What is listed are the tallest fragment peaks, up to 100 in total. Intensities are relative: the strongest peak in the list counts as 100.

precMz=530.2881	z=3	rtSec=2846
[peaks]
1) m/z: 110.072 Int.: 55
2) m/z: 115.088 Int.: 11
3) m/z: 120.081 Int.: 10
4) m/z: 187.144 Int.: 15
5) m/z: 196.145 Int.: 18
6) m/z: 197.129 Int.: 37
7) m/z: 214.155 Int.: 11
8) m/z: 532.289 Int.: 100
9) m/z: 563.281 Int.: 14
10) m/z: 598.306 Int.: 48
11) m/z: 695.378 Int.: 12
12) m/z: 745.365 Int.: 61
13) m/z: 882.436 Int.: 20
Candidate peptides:
#1 TTVWIHSGSNLVFK (tentative, 60%)
Neutral mass: 1587.842 Da
Peak identities: immonium H (110.072), immonium F (120.081), y3²⁺ (197.129), b8 (882.436)

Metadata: Sample organism: Microbacterium sp. Experimental condition: strain: Viu2A. Protein cleavage by trypsin. Instrument for these spectra: Q Exactive HF.